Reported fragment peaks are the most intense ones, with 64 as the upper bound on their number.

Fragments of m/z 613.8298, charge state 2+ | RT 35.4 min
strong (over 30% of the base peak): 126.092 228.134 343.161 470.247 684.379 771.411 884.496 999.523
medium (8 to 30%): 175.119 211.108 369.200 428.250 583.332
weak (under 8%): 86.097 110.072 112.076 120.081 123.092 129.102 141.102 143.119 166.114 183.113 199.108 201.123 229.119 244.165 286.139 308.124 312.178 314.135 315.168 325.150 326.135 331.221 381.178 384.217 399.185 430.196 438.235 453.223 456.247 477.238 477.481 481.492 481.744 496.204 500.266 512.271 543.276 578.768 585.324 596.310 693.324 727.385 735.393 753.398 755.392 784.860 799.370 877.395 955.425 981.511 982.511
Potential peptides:
1) (+42.01)-GKDISTITGHR: secure
Modifications: acetylation on the N-terminus
Chemical formula: C51H87N17O18
Monoisotopic mass: 1225.6415 Da
From protein: Remodeling and spacing factor 1 (RSF1, Q96T23)
Protein positions: 1049-1059
Species: Homo sapiens
Precursor neutral mass: 1225.645 Da
Residues whose order the peaks leave open: G1-K2
Matched peaks:
771.411 → y7
343.161 → b3
999.523 → y9
228.134 → b2
884.496 → y8
684.379 → y6
470.247 → y4
175.119 → y1
583.332 → y5
369.200 → y3
211.108 → b2-NH3
428.250 → a4
110.072 → imm(H)
456.247 → b4
201.123 → int(IS)
753.398 → y7-H2O
312.178 → y2
543.276 → b5
982.511 → y9-H2O isotope
325.150 → b3-H2O
86.097 → imm(L/I)
981.511 → y9-H2O
183.113 → int(IS-H2O)
326.135 → b3-NH3
500.266 → y9(2+)
453.223 → y4-NH3
315.168 → a3
229.119 → int(DI)
438.235 → b4-H2O

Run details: The sample analysed here came from Homo sapiens. Enzymatic digestion was performed using trypsin. Tandem mass spectra were obtained by HCD.